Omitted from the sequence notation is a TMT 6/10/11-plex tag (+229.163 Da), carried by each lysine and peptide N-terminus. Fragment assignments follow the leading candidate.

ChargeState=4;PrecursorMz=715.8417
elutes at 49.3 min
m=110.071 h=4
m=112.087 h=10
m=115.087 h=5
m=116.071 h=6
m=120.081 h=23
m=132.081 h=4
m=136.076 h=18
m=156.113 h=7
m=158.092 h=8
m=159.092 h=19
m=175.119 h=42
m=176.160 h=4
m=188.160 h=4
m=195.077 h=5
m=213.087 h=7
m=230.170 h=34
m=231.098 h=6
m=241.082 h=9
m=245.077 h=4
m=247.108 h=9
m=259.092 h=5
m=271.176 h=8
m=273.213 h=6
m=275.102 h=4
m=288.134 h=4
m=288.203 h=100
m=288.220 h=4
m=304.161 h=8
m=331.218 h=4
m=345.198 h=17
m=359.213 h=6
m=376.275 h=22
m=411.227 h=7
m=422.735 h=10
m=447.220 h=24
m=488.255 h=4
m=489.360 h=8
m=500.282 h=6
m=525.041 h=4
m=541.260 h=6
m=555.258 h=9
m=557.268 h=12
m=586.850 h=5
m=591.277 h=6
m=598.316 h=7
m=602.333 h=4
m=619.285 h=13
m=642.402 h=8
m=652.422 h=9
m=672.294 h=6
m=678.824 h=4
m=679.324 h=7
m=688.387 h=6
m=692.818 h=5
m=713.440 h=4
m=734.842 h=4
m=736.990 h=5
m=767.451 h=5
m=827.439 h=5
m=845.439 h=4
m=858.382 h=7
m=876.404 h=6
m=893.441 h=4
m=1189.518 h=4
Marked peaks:
175.12	y1
288.20	y2
500.28	y4
422.74	y7^2+
345.20	b1
447.22	b5^2+
555.26	b7^2+
619.29	b9^2+
692.82	b10^2+
858.38	b13^2+
158.09	y1-NH3
271.18	y2-NH3
827.44	y7-NH3
679.32	y11-H2O^2+
598.32	b3-NH3
213.09	int(PD)
231.10	int(TE)
288.13	int(TW)
112.09	imm. R-NH3
120.08	imm. F
136.08	imm. Y
159.09	imm. W
230.17	cleaved tag
Peptide candidates:
1. DNRYDSEAGFTETWDSTRPDLR (prob. 90%)
Modifications: only the fixed ones
Molecular formula: C119[13C]4H183N34[15N]O44
Theoretical neutral mass: 2859.3263 Da
Error: +4.0 ppm
Intensity explained: 61%
Bond coverage: 10 of 21
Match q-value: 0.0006
Protein's organism: Pisum sativum
Order taken from the database: N2-D5, S6-E7, A8-G9, T11-T13, W14-D15, S16-R18, P19-D20

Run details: The sample originates from Lathyrus oleraceus subsp. oleraceus. The sample: material: seed protein isolate. Digest: trypsin. Fragmentation by HCD; spectra measured on Q Exactive.